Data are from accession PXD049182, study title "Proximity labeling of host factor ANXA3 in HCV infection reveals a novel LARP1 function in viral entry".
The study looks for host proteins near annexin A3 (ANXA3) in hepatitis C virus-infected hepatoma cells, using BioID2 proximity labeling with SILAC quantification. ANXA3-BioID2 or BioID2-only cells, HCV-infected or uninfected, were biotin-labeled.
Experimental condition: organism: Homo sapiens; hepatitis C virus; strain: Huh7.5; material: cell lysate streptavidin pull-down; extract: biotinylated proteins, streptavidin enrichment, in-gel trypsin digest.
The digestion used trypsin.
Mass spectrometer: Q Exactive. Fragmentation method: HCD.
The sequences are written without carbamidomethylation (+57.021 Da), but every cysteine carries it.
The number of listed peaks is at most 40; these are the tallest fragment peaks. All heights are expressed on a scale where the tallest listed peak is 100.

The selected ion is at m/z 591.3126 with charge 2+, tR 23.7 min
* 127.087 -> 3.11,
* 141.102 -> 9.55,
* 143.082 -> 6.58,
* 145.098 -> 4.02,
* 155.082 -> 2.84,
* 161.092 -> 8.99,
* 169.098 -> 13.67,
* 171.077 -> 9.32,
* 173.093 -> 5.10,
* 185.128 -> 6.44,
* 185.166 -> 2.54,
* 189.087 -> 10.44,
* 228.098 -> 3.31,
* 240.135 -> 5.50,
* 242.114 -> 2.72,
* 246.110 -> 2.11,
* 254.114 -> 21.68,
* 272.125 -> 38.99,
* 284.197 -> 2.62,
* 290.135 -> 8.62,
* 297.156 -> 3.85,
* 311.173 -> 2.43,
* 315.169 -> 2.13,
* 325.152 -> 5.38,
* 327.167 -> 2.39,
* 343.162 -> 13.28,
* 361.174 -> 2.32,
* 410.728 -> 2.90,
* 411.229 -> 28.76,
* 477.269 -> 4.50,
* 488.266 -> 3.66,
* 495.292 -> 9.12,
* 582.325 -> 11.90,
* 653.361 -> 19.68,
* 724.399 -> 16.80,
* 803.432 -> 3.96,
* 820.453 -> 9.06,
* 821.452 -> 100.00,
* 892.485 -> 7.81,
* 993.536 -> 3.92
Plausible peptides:
1. TSTATSKTQTR | good
Modifications: none; Elemental formula: C46H84N16O20; Intensity explained: 60%; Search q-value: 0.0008; Precursor neutral mass: 1180.611 Da; Residues the ladder does not order: T1-S2, T5-R11
Identified fragments: int TA-CO = 145.098, int TA-H2O = 155.082, a2 = 161.092, b2-H2O = 171.077, int TA = 173.093, b2 = 189.087, b3-H2O = 272.125, b3 = 290.135, b4-H2O = 343.162, b4 = 361.174, y7^2 = 411.229, y9-H2O^2 = 488.266, y7-H2O = 803.432, y7 = 821.452, y8 = 892.485, y9 = 993.536